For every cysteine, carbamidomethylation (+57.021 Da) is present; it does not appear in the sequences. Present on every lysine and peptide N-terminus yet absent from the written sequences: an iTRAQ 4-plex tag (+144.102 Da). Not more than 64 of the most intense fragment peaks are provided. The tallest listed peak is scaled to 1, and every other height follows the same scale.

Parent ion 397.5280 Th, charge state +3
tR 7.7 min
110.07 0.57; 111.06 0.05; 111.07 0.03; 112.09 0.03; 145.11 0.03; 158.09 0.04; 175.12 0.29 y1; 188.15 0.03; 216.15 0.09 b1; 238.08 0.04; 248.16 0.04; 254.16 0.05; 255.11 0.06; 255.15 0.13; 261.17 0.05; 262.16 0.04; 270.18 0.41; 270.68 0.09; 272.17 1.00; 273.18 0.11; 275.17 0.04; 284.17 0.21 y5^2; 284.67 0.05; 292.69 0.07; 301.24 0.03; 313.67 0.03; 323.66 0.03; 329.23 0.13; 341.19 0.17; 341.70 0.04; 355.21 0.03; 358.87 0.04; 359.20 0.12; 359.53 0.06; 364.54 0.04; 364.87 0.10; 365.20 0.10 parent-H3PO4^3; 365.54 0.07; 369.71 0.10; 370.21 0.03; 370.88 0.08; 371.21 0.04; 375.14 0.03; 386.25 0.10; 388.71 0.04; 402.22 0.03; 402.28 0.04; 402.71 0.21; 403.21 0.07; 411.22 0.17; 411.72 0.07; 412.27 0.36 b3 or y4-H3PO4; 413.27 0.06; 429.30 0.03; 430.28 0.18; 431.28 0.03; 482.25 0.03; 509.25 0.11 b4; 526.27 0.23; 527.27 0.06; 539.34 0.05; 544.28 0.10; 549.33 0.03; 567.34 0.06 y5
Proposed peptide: APVPDGAPS[Phospho]R, 70% / APVPDGAS[Phospho]PR, 15% / ALT[Phospho]HNGTPR, 5%
Observed mass: 1189.562 Da

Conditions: Material from Homo sapiens was analysed. Experimental condition: strain: HCT116; material: cells; extract: IMAC phosphopeptide enrichment; itraq mix: metastatic clone (116, 117) and non-metastatic parent clone (114, 115). Enzymatic digestion was performed using trypsin. Data acquired on LTQ Orbitrap Velos. Low-resolution MS/MS; allow 0.5 m/z on fragment masses.